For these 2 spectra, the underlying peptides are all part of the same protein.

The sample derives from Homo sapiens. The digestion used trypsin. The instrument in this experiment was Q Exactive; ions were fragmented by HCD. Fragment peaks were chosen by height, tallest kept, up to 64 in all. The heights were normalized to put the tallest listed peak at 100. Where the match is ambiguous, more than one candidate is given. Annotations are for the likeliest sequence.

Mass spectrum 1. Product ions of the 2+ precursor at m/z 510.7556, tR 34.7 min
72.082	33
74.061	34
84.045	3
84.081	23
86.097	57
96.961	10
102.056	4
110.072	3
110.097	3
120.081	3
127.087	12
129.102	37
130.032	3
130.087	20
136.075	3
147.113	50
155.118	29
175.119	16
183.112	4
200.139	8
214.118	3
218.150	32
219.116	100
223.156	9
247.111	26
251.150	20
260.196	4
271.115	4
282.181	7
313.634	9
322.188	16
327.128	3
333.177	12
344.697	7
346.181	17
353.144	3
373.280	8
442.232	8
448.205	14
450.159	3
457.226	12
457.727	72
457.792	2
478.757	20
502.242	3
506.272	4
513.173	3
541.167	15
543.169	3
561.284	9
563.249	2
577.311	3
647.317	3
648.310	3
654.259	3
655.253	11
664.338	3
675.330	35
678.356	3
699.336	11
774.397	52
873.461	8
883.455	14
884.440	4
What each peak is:
147.113  y1 +K
218.150  y2 +A
333.177  y3 +N(+0.98)
448.205  y4 +D
561.284  y5 +I
675.330  y6 +N
774.397  y7 +V
873.461  y8 +V
247.111  b2 +M(+15.99)V
346.181  b3 +V
129.102  y1-H2O
130.087  y1-NH3
200.139  y2-H2O
183.112  b2-CH4SO
282.181  b3-CH4SO
219.116  a2
478.757  precursor-CH4SO++
502.242  precursor-NH3++
214.118  internal VN
442.232  internal VNID
72.082  imm. V
84.081  imm. K-NH3
86.097  imm. L/I
Suggested sequence: M(+15.99)VVNIDN(+0.98)AK (very strong)

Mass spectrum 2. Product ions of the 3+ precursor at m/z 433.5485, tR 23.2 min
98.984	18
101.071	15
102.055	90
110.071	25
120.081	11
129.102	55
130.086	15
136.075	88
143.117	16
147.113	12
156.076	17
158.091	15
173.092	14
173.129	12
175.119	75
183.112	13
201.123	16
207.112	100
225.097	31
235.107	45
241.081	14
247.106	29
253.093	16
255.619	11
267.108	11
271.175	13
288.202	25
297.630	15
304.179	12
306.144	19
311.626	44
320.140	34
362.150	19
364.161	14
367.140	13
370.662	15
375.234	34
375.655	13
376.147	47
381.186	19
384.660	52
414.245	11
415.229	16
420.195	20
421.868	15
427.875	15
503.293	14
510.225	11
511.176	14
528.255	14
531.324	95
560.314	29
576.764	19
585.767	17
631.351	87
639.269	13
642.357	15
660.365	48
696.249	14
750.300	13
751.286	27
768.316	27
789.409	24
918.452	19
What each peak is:
175.119  y1 +R
288.202  y2 +L
375.234  y3 +S
531.324  y5 +VG
660.365  y6 +E
789.409  y7 +E
918.452  y8 +E
528.255  y9++ +H
585.767  y10++ +N(+0.98)
381.186  b3 +KN(+0.98)H
510.225  b4 +E
255.619  b4++
639.269  b5 +E
320.140  b5++
768.316  b6 +E
384.660  b6++
158.091  y1-NH3
271.175  y2-NH3
414.245  y4-H2O
415.229  y4-NH3
642.357  y6-H2O
576.764  y10-H2O++
364.161  b3-NH3
247.106  b4-NH3++
311.626  b5-NH3++
750.300  b6-H2O
751.286  b6-NH3
375.655  b6-H2O++
376.147  b6-NH3++
427.875  precursor-NH3+++
173.129  internal SL-CO
183.112  internal SL-H2O
201.123  internal SL
225.097  internal N(+0.98)H-CO
253.093  internal N(+0.98)H
267.108  internal HE
511.176  internal N(+0.98)HEE
102.055  imm. E
110.071  imm. H
Suggested sequence: KN(+0.98)HEEEVGSLR (very strong)

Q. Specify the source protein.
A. Keratin, type I cuticular Ha2 (KRT32, Q14532).

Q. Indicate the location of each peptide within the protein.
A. MVVNIDNAK (167-175), KNHEEEVGSLR (232-242).

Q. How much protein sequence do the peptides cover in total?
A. The protein has 448 residues and they cover 20 of them (4%).